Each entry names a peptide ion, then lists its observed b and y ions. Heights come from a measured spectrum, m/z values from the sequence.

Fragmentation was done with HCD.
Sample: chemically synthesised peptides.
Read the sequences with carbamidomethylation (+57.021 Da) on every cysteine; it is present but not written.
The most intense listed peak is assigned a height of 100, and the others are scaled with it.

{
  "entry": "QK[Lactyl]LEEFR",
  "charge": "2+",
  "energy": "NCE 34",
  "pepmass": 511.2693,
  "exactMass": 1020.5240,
  "peak_list": [[175.119, 30, "y1"], [322.187, 44, "y2"], [347.182, 3, "y5^2"], [451.230, 40, "y3"], [580.273, 100, "y4"], [693.357, 85, "y5"], [893.473, 10, "y6"]]
}

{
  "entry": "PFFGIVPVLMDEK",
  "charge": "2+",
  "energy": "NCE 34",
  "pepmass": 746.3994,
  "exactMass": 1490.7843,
  "peak_list": [[147.113, 5, "y1"], [245.128, 59, "b2"], [276.155, 11, "y2"], [391.182, 12, "y3"], [392.197, 11, "b3"], [449.218, 32, "b4"], [522.223, 18, "y4"], [562.302, 14, "b5"], [635.307, 28, "y5"], [661.371, 7, "b6"], [734.375, 3, "y6"], [758.424, 2, "b7"], [831.428, 100, "y7"], [857.492, 1, "b8"], [930.496, 30, "y8"], [1043.581, 5, "y9"], [1100.602, 26, "y10"], [1101.617, 13, "b10"], [1247.670, 27, "y11"], [1394.739, 6, "y12"]]
}

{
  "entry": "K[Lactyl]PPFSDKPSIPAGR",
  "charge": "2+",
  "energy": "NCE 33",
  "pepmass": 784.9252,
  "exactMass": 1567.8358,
  "peak_list": [[175.119, 12, "y1"], [298.176, 13, "b2"], [303.178, 1, "y3"], [395.229, 7, "b3"], [400.230, 22, "y4"], [542.297, 6, "b4"], [587.814, 3, "y11^2"], [600.346, 2, "y6"], [629.329, 2, "b5"], [636.341, 25, "y12^2"], [684.867, 100, "y13^2"], [697.399, 36, "y7"], [744.356, 4, "b6"], [825.494, 26, "y8"], [872.451, 6, "b7"], [940.521, 6, "y9"], [969.504, 2, "b8"], [1027.553, 15, "y10"], [1169.620, 6, "b10"], [1174.621, 9, "y11"], [1271.674, 69, "y12"], [1368.727, 3, "y13"]]
}

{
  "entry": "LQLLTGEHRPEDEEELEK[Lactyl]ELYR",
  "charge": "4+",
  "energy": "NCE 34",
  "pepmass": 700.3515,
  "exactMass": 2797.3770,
  "peak_list": [[175.119, 69, "y1"], [242.150, 78, "b2"], [338.182, 53, "y2"], [355.234, 32, "b3"], [390.716, 17, "y5^2"], [451.266, 55, "y3"], [569.366, 5, "b5"], [580.309, 100, "y4"], [695.360, 12, "b12^2"], [759.881, 10, "b13^2"], [780.425, 92, "y5"], [824.402, 37, "b14^2"], [875.429, 19, "b21^3"], [888.924, 92, "b15^2"], [909.468, 82, "y6"], [945.466, 22, "b16^2"], [1009.987, 28, "b17^2"], [1022.552, 18, "y7"], [1048.590, 14, "b9"], [1115.517, 6, "y17^2"], [1166.040, 11, "y18^2"]]
}

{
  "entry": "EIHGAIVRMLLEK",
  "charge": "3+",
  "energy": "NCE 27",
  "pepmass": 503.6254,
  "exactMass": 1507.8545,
  "peak_list": [[147.113, 24, "y1"], [243.134, 5, "b2"], [276.155, 5, "y2"], [380.193, 15, "b3"], [389.239, 3, "y3"], [444.770, 1, "y7^2"], [501.312, 4, "y8^2"], [504.276, 29, "b9^2"], [508.251, 1, "b5"], [536.831, 8, "y9^2"], [560.818, 27, "b10^2"], [565.342, 100, "y10^2"], [617.360, 11, "b11^2"], [633.364, 3, "y5"], [633.871, 100, "y11^2"], [681.882, 16, "b12^2"], [690.413, 1, "y12^2"], [1001.618, 3, "y8"], [1120.630, 3, "b10"], [1129.676, 3, "y10"]]
}

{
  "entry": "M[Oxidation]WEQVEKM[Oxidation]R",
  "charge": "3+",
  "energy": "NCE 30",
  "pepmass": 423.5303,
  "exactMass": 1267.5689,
  "peak_list": [[175.119, 32, "y1"], [225.628, 13, "y3^2"], [290.150, 8, "y4^2"], [322.154, 34, "y2"], [334.122, 13, "b2"], [339.684, 16, "y5^2"], [403.713, 21, "y6^2"], [450.249, 66, "y3"], [463.165, 16, "b3"], [468.234, 100, "y7^2"], [561.274, 50, "y8^2"], [579.292, 74, "y4"], [591.223, 11, "b4"], [678.360, 32, "y5"], [806.419, 11, "y6"], [935.461, 8, "y7"]]
}